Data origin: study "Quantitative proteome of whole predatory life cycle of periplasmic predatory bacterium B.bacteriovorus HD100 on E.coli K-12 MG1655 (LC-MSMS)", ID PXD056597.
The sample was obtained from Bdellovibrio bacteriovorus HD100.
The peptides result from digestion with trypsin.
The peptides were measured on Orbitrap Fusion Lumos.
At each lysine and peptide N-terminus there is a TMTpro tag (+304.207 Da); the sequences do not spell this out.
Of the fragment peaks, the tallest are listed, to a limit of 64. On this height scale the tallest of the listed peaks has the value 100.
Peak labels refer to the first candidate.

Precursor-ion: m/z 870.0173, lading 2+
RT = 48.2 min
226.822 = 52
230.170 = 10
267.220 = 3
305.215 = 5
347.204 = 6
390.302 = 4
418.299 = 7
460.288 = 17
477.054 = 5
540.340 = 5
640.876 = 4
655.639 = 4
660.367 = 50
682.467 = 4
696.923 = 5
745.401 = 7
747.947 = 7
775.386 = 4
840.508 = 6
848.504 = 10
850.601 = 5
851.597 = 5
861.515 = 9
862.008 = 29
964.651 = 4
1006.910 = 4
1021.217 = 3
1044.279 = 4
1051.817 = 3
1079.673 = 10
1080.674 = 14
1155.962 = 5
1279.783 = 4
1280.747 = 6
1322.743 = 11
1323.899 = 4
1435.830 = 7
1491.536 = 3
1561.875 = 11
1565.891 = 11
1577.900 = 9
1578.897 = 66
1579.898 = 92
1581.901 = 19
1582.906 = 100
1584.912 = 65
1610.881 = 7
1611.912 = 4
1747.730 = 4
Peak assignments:
- intact tag, 305.215
- y3+, 347.204
- a1+, 390.302
- b1+, 418.299
- y4+, 460.288
- y6+, 660.367
- b7++, 696.923
- y7+, 775.386
- b2+, 850.601
- b2+ isotope, 851.597
- prec-NH3++, 861.515
- b3+, 964.651
- b4+, 1079.673
- b4+ isotope, 1080.674
Best hit: IKNDAELTAR (99%)
Mods: only the fixed ones
Calculated monoisotopic mass: 1738.0234 Da
Precursor mass error: -1.9 ppm
Cleavages seen: 6 of 9
From protein: ATP synthase subunit b (atpF, Q6MGM3)
Position in protein: 129-138
Taxon: Bdellovibrio bacteriovorus
Measured neutral mass: 1738.020 Da